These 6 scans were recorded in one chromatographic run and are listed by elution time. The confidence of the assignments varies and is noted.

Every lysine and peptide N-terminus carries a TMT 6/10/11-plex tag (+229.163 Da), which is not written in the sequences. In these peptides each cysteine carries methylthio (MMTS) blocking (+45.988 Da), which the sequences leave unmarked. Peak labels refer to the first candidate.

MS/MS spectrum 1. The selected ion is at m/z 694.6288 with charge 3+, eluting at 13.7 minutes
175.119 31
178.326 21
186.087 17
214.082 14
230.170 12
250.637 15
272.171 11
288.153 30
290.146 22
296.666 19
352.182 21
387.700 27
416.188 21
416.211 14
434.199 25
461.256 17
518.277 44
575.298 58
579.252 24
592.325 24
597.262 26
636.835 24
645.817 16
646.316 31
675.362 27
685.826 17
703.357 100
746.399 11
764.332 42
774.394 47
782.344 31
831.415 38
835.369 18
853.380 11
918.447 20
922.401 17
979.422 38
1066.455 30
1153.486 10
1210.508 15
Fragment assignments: 703.357 b6, 575.298 b5, 774.394 b7, 518.277 b4, 764.332 y7-18, 979.422 y10-98, 831.415 b8, 175.119 y1, 782.344 y7, 1066.455 y11-98, 675.362 a6, 597.262 y5, 434.199 y4, 579.252 y5-18, 290.146 y2, 416.188 y4-18, 918.447 b9, 835.369 y8-18, 461.256 b3, 922.401 y9-98, 186.087 int GQ, 1210.508 y13-98, 230.170 cleaved tag, 746.399 a7, 853.380 y8, 1153.486 y12-98
Sequence: GSSGGQAGSSGS[+79.9663]AGQYGSDR (0.80); alternatively GSSGGQAGSSGSAGQYGS[+79.9663]DR (0.15)
The site of the modification is ambiguous.
From protein: Myozenin-1 (Myoz1, Q9JK37)
Neutral mass: 2080.865 Da

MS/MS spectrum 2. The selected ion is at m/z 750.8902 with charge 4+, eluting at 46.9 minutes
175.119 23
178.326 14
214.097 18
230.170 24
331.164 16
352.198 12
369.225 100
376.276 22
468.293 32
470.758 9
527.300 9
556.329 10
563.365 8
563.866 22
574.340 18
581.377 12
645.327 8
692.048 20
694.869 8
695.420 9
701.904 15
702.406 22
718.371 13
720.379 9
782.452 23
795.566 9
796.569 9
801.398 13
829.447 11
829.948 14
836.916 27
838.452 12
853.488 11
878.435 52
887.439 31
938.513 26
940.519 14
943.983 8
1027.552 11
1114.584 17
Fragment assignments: 369.225 y3, 878.435 b16-18(2+), 468.293 y4, 887.439 b16(2+), 836.916 b15(2+), 938.513 b8-98, 230.170 cleaved tag, 782.452 y7, 175.119 y1, 574.340 b4, 1114.584 y11, 331.164 int SAAT, 940.519 y9, 801.398 b14(2+), 352.198 y3-17, 581.377 y5, 838.452 b16-98(2+), 853.488 y8, 1027.552 y10, 556.329 b4-18, 695.420 y6, 645.327 b10(2+), 943.983 b17(2+)
Sequence: AVSSPPTS[+79.9663]PRPGSAATISSSASNIVPPR (0.80); alternatively AVSSPPT[+79.9663]SPRPGSAATISSSASNIVPPR (0.10)
The site of the modification is ambiguous.
From protein: Signal recognition particle subunit SRP72 (Srp72, F8VQC1)
Neutral mass: 2999.532 Da

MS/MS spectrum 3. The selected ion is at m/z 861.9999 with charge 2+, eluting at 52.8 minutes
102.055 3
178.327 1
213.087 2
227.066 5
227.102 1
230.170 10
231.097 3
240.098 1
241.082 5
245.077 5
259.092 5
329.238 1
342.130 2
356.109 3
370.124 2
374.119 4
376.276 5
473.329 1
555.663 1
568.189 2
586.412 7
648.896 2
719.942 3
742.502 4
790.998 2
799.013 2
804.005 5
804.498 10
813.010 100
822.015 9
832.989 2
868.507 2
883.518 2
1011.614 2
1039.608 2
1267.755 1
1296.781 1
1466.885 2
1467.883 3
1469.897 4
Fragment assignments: 813.010 parent-98(2+), 230.170 cleaved tag, 586.412 y3, 376.276 y1, 742.502 y5, 883.518 b6-98, 1039.608 b8-98, 648.896 y10-98(2+), 329.238 b1, 1296.781 y10-98
Sequence: VTLS[+79.9663]RDGVPLK (0.55); alternatively VT[+79.9663]LSRDGVPLK (0.35)
The site of the modification is ambiguous.
From protein: Titin (Ttn, A2ASS6)
Neutral mass: 1721.985 Da

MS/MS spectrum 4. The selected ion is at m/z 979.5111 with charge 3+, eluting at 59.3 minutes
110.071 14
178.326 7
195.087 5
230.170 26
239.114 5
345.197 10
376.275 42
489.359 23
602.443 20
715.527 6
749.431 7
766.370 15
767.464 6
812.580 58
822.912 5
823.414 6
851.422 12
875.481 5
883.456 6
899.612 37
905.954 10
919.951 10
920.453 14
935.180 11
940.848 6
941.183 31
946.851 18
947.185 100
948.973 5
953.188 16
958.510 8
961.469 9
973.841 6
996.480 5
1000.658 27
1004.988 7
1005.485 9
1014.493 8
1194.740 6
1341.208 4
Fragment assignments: 812.580 y5, 376.275 y1, 899.612 y6, 1000.658 y7, 230.170 cleaved tag, 489.359 y2, 602.443 y3, 946.851 parent-98(3+), 766.370 b12-98(2+), 110.071 imm. H, 920.453 b15-98(2+) 13C, 851.422 b14-98(2+), 919.951 b15-98(2+), 345.197 b1, 823.414 b13-98(2+) 13C, 715.527 y4, 1194.740 y9, 883.456 b6-98, 973.841 parent-17(3+), 767.464 y12(2+), 822.912 b13-98(2+), 239.114 int HT, 195.087 int GH
Sequence: DQQRGS[+79.9663]FSSTPELGHTSPLLLK (0.35); alternatively DQQRGSFSST[+79.9663]PELGHTSPLLLK (0.30); alternatively DQQRGSFS[+79.9663]STPELGHTSPLLLK (0.20); alternatively DQQRGSFSS[+79.9663]TPELGHTSPLLLK (0.15)
The site of the modification is ambiguous.
From protein: Cardiomyopathy-associated protein 5 (Cmya5, E9QLJ0)
Neutral mass: 2935.511 Da

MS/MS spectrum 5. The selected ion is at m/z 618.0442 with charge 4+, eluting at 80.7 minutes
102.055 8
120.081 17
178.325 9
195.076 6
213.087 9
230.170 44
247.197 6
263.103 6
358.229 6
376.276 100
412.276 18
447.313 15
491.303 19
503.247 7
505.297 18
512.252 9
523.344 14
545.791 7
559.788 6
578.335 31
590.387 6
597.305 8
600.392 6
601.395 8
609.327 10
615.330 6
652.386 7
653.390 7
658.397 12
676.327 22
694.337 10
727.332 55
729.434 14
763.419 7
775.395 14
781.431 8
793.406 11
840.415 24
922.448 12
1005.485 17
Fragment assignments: 376.276 y1, 727.332 y4, 230.170 cleaved tag, 578.335 y3, 840.415 y5, 676.327 b4-18, 491.303 y2, 412.276 b2-98, 1005.485 b7-18, 775.395 b5-18, 922.448 b6, 793.406 b5, 694.337 b4, 102.055 imm. E
Sequence: S[+79.9663]LPSVETLGCTSVICSDK (0.98)
Chemical formula: C94[13C]8H176N21[15N]2O36PS4
Matched intensity: 62%
Neutral mass: 2468.148 Da

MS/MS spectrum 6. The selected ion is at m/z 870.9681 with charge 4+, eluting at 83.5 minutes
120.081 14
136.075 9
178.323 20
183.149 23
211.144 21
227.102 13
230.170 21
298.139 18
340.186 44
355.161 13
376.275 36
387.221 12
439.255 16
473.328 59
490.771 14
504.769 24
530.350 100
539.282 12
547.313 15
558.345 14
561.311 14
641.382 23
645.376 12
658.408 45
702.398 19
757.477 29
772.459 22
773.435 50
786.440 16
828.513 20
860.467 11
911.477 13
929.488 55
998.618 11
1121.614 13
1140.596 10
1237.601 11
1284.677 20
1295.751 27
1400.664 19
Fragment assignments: 530.350 y3, 473.328 y2, 929.488 b9-98, 773.435 b7, 658.408 y4, 340.186 int PLE, 376.275 y1, 757.477 y5, 1295.751 y11, 641.382 y4-17, 183.149 int PL-28, 211.144 int PL, 230.170 cleaved tag, 828.513 y6, 1400.664 b12, 702.398 b6, 298.139 int PEA, 439.255 int PLEV, 120.081 imm. F, 558.345 b4, 355.161 int PEAG, 227.102 int PE, 539.282 int PEAGLA, 645.376 b5, 998.618 y8, 860.467 b8, 1237.601 b11, 136.075 imm. Y
Sequence: GSALSGASS[+79.9663]PLYPLEVSFLPEAGLAVQGPK (0.98)
Chemical formula: C150[13C]8H253N34[15N]2O49P
Matched intensity: 79%
From protein: Nascent polypeptide-associated complex subunit alpha, muscle-specific form (Naca, P70670)
Neutral mass: 3479.843 Da

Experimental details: Derived from Mus musculus. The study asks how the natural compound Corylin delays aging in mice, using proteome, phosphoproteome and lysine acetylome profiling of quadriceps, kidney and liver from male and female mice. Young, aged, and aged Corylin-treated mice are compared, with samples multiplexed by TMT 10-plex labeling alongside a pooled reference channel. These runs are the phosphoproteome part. Conditions of this sample: strain: C57BL/6J; material: quadriceps muscle; extract: TiO2 phosphopeptide enrichment (acetyl-lysine flow-through); sex: male; mixed groups: young, aged, aged + Corylin, pooled reference. The peptides come from proteins digested with trypsin. Instrument | Orbitrap Fusion Lumos.